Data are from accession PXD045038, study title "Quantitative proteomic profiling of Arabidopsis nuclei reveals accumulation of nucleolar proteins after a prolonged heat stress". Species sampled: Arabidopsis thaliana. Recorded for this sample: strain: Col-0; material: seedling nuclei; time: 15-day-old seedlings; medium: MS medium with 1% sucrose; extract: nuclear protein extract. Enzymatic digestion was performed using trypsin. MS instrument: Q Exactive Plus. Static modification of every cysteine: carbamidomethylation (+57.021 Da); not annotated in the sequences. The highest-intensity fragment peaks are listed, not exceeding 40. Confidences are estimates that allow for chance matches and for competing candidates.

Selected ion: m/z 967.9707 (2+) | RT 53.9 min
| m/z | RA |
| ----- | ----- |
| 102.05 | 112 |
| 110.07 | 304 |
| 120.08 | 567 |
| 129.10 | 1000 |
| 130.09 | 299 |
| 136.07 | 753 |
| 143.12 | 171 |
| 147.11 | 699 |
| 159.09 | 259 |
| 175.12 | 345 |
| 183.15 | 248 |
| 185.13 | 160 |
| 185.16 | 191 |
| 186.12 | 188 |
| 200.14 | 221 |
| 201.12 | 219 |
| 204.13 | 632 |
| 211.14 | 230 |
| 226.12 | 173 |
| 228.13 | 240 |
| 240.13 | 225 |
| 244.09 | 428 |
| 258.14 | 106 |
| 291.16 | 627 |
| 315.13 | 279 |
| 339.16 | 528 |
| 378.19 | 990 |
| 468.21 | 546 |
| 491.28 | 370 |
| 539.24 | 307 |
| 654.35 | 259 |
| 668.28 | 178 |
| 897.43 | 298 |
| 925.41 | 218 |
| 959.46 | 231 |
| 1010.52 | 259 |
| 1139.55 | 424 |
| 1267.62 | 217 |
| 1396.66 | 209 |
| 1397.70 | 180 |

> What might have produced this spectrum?
(-17.03)-QLNEAEKELNEYLSSGK (confidence 99%)

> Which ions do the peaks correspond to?
147.11 is y1, 204.13 is y2, 291.16 is y3, 378.19 is y4, 491.28 is y5, 654.35 is y6, 897.43 is y8, 1010.52 is y9, 1139.55 is y10, 339.16 is b3, 468.21 is b4, 539.24 is b5, 668.28 is b6, 925.41 is b8, 129.10 is y1-H2O, 130.09 is y1-NH3, 186.12 is y2-H2O, 959.46 is precursor-NH3^2, 200.14 is int(LN-CO), 201.12 is int(LS), 228.13 is int(LN), 240.13 is int(EK-H2O), 244.09 is int(NE), 258.14 is int(EK), 315.13 is int(NEA), 102.05 is E immonium, 136.07 is Y immonium